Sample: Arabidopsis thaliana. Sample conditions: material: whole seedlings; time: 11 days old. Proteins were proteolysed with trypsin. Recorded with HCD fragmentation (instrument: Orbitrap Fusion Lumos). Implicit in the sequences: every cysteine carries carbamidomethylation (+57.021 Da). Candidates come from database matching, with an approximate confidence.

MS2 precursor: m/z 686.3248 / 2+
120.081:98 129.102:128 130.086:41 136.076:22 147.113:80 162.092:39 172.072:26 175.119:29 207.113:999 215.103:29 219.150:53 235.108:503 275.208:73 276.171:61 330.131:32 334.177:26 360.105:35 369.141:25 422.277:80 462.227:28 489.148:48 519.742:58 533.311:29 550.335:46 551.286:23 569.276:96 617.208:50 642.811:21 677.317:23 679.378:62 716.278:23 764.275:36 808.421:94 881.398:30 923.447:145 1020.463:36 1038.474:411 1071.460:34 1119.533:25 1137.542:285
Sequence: SFVDDEEQFKK (confidence 99%)
Elemental formula: C61H90N14O22
Calculated mass: 1370.6354 Da
Error: -0.3 ppm
Source protein: (thale cress) hypothetical protein (At2g44310, A0A178VQV6)
Protein's organism: Arabidopsis thaliana
Order not fixed by the main ion series: none
Identified fragments: 120.081 (F immonium), 129.102 (y1-H2O), 130.086 (y1-NH3), 147.113 (y1), 207.113 (a2), 215.103 (internal VD), 235.108 (b2), 275.208 (y2), 276.171 (internal FK), 330.131 (internal VDD), 334.177 (b3), 360.105 (internal DDE), 422.277 (y3), 462.227 (y7²⁺), 489.148 (internal DDEE), 519.742 (y8²⁺), 533.311 (y4-NH3), 550.335 (y4), 569.276 (y9²⁺), 642.811 (y10²⁺), 677.317 (parent-H2O²⁺), 679.378 (y5), 808.421 (y6), 923.447 (y7), 1020.463 (y8-H2O), 1038.474 (y8), 1119.533 (y9-H2O), 1137.542 (y9)